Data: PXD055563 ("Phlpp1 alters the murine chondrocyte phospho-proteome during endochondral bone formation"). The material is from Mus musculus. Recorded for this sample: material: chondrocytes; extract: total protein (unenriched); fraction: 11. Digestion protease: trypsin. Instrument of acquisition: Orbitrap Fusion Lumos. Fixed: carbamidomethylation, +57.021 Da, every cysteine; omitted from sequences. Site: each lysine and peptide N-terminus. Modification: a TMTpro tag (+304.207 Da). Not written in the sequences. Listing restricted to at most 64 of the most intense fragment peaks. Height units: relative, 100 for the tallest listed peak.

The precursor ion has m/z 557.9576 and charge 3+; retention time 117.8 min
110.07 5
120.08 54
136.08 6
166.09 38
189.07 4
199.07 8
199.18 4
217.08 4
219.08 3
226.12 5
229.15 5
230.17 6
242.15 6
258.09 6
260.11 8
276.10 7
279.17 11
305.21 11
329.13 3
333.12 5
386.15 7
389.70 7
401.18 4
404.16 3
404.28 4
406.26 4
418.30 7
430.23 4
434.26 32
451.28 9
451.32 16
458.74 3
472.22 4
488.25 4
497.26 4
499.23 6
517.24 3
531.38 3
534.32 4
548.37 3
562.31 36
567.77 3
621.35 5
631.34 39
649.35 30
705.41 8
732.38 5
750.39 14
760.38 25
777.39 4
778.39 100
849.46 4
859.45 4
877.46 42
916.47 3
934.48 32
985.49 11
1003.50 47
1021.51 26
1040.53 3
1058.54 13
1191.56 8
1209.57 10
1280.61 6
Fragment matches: y1 +F at 166.09, y2 +L at 279.17, b1 +E at 434.26, b2 +Q at 562.31, b3 +S at 649.35, b4 +E at 778.39, b5 +V at 877.46, b6 +G at 934.48, b7 +S at 1021.51, b9 +MG at 1209.57, b10 +A at 1280.61, b3-H2O at 631.34, b4-H2O at 760.38, b5-H2O at 859.45, b6-H2O at 916.47, b7-H2O at 1003.50, b9-H2O at 1191.56, a1 at 406.26, a2 at 534.32, a3 at 621.35, a4 at 750.39, a5 at 849.46, internal-MG at 189.07, internal-SE-H2O at 199.07, internal-SE at 217.08, internal-SM at 219.08, internal-GAL at 242.15, internal-GSM-H2O at 258.09, internal-MGA at 260.11, internal-GSM at 276.10, internal-GSMG at 333.12, immonium F at 120.08, intact tag at 305.21
Proposed peptides:
  EQSEVGSMGALLF, 99%
Mods: only the fixed ones | Explained intensity: 79% | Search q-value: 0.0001 | Protein: Protein transport protein Sec61 subunit alpha isoform 1 (Sec61a1, P61620) | Residues: 464-476 | Organism: Mus musculus | Stretches of unproven order: M8-G9